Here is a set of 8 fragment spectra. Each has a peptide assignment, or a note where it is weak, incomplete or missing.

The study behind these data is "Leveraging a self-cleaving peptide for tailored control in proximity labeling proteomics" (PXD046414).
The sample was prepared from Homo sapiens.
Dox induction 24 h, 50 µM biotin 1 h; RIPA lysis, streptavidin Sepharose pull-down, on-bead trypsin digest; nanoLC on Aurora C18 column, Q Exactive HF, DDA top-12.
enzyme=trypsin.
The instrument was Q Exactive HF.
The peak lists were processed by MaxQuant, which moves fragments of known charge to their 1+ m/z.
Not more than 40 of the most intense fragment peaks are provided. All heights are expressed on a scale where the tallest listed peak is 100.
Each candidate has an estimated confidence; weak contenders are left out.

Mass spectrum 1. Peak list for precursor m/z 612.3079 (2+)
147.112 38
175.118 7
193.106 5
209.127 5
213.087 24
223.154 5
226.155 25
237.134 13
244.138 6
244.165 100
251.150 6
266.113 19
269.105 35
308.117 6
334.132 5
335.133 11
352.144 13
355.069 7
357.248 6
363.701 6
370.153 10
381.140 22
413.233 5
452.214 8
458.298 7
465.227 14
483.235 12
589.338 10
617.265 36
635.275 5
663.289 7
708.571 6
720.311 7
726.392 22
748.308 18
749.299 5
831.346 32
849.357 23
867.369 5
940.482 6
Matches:
1. EGPDVHMTLPK (secure, 99%)
Formula: C53H86N14O17S
Calculated mass: 1222.6016 Da
Bond coverage: 8 of 10
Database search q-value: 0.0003
Residues the ladder does not order: E1-P3
Matched peaks:
y(1)+: 147.112
PD internal: 213.087
y(2)-H2O+: 226.155
VH internal: 237.134
y(2)+: 244.165
b(3)-H2O+: 266.113
HM internal: 269.105
HMT-H2O internal: 352.144
y(3)+: 357.248
y(6)++: 363.701
HMT internal: 370.153
b(4)-H2O+: 381.140
y(7)++: 413.233
y(4)+: 458.298
HMTL internal: 483.235
y(5)+: 589.338
b(6)-H2O+: 617.265
b(6)+: 635.275
y(6)+: 726.392
b(7)-H2O+: 748.308
b(8)-H2O+: 849.357
b(8)+: 867.369
y(8)+: 940.482

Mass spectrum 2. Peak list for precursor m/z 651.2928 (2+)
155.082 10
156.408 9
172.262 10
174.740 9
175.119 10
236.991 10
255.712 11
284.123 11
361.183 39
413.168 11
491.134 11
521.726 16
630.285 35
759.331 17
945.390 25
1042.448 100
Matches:
1. MKPGEEGPDGER (secure, 99%)
Formula: C52H84N16O21S
Calculated mass: 1300.5718 Da
Bond coverage: 6 of 11
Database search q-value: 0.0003
Residues the ladder does not order: M1-K2, G4-E5, G7-D9, G10-E11
Matched peaks:
PG internal: 155.082
y(1)+: 175.119
PGE internal: 284.123
y(3)+: 361.183
PGEE internal: 413.168
y(10)++: 521.726
y(6)+: 630.285
y(7)+: 759.331
y(9)+: 945.390
y(10)+: 1042.448

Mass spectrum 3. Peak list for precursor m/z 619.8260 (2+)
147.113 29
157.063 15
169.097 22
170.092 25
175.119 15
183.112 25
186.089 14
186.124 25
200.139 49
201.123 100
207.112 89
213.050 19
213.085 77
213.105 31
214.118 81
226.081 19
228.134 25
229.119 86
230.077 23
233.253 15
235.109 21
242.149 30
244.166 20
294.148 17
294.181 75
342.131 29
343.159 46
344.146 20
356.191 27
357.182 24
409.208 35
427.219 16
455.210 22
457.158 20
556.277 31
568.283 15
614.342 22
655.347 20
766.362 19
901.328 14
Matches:
1. VENIQVFDFK (secure, 99%)
Formula: C58H87N13O17
Calculated mass: 1237.6343 Da
Bond coverage: 7 of 9
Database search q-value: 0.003
Residues the ladder does not order: V1-E2, I4-Q5
Matched peaks:
y(1)+: 147.113
a(2)+: 201.123
b(2)+: 229.119
y(2)+: 294.181
b(3)+: 343.159
NIQ internal: 356.191
y(3)+: 409.208
y(4)+: 556.277
y(5)+: 655.347

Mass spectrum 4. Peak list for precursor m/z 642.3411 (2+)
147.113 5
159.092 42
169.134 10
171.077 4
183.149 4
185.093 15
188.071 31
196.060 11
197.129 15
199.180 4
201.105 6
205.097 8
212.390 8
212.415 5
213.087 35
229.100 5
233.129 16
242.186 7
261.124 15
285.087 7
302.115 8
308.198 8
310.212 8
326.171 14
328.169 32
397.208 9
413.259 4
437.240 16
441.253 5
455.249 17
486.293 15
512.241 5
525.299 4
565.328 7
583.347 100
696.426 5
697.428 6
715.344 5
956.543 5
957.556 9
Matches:
1. MPVIKPDIANW (uncertain, 60%)
Matched peaks:
W immonium: 159.092
a(2)+: 201.105
y(1)+: 205.097
b(2)+: 229.100
y(2)-NH3+: 302.115
PVI internal: 310.212
PDI internal: 326.171
b(3)+: 328.169
PDIA internal: 397.208
a(4)+: 413.259
b(4)+: 441.253
y(6)+: 715.344

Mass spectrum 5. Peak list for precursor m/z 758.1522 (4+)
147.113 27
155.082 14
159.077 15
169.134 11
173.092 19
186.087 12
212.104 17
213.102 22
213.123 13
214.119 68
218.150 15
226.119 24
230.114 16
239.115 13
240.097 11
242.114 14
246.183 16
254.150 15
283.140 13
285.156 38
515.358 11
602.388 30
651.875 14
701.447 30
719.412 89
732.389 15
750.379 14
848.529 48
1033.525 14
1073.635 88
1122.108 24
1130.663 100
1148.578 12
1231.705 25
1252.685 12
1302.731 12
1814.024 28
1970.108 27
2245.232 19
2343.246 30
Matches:
1. GGLGATASATGSEGVNLHRPQVHIPSLGFAK (uncertain, 60%)
Matched peaks:
y(1)+: 147.113
GAT-H2O internal: 212.104
y(2)+: 218.150
GAT internal: 230.114
b(4)+: 285.156
y(7)+: 719.412
y(21)++: 1122.108
y(16)+: 1814.024
y(18)+: 1970.108

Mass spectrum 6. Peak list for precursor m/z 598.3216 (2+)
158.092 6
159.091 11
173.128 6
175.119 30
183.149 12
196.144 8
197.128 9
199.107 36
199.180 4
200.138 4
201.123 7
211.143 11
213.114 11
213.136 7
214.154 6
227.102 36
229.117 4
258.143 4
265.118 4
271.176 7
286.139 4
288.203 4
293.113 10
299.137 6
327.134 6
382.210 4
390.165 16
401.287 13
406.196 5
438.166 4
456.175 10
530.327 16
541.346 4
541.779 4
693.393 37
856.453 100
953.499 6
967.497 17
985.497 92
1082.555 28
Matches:
1. LPEYYELIR (secure, 99%)
Formula: C57H86N12O16
Calculated mass: 1194.6285 Da
Bond coverage: 8 of 8
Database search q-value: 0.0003
Residues the ladder does not order: none
Matched peaks:
y(1)-NH3+: 158.092
y(1)+: 175.119
a(2)+: 183.149
PE-CO internal: 199.107
b(2)+: 211.143
PE internal: 227.102
EY-CO internal: 265.118
y(2)-NH3+: 271.176
y(2)+: 288.203
EY internal: 293.113
YY-CO internal: 299.137
YY internal: 327.134
PEY internal: 390.165
y(3)+: 401.287
YEL internal: 406.196
EYY-H2O internal: 438.166
EYY internal: 456.175
y(4)+: 530.327
y(8)++: 541.779
y(5)+: 693.393
y(6)+: 856.453
y(7)+: 985.497
y(8)+: 1082.555

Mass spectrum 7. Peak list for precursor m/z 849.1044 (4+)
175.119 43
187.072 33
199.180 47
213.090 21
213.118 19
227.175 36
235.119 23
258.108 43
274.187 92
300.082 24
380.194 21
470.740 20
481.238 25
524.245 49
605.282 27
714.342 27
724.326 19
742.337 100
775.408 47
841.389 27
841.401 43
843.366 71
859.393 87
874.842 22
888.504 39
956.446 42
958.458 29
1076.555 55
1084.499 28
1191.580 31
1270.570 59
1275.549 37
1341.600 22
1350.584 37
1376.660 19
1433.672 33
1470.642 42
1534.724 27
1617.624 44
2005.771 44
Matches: no confident match

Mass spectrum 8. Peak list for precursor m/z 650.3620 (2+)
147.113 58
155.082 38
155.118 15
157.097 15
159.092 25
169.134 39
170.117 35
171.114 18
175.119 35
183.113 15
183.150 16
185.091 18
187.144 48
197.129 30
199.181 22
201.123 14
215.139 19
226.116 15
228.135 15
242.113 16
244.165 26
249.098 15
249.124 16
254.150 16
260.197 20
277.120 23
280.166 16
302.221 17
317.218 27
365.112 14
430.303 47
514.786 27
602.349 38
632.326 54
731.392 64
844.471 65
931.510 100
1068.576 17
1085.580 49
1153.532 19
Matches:
1. ITGPSLEGDLGLK (secure, 99%)
Formula: C57H98N14O20
Calculated mass: 1298.7082 Da
Bond coverage: 10 of 12
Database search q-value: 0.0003
Residues the ladder does not order: I1-T2, G8-D9
Matched peaks:
y(1)+: 147.113
GP internal: 155.082
PS-CO internal: 157.097
LG internal: 171.114
SL-H2O internal: 183.113
PS internal: 185.091
a(2)+: 187.144
b(2)-H2O+: 197.129
SL internal: 201.123
b(2)+: 215.139
GPS internal: 242.113
a(3)+: 244.165
b(3)-H2O+: 254.150
y(2)+: 260.197
y(3)+: 317.218
y(4)+: 430.303
y(10)++: 514.786
y(6)+: 602.349
y(7)+: 731.392
y(8)+: 844.471
y(9)+: 931.510
y(11)+: 1085.580